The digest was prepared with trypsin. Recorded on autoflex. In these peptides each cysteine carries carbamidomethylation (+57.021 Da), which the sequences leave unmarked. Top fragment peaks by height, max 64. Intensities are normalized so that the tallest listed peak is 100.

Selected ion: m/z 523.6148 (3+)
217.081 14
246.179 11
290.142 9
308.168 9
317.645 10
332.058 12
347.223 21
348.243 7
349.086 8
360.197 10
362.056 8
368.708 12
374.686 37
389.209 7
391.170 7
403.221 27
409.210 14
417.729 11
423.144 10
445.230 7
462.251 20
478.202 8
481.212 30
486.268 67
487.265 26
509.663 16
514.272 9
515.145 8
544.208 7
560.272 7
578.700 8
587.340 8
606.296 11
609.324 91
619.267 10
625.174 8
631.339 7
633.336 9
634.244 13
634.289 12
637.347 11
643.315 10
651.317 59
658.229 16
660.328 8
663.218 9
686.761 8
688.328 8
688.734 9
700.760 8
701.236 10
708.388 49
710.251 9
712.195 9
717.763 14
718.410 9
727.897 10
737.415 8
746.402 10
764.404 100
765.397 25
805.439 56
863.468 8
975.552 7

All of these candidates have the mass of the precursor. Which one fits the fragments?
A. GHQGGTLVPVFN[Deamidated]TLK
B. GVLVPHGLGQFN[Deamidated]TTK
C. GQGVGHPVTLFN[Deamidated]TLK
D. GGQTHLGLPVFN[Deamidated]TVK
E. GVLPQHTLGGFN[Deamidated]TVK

D fits best. Totals of matched b and y ions: 1 for A, 0 for B, 0 for C, 12 for D and 4 for E.

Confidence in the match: 98%
Ion assignments:
int(N[Deamidated]T): 217.081
y2: 246.179
int(HLG): 308.168
b7-NH3²⁺: 317.645
y3: 347.223
y7²⁺: 403.221
y4-NH3: 445.230
y4: 462.251
b5: 481.212
int(PVFN[Deamidated]T): 560.272
y5: 609.324
b7-NH3: 634.289
b7: 651.317
y6: 708.388
y13²⁺: 727.897
b8: 764.404
y7: 805.439
y9: 975.552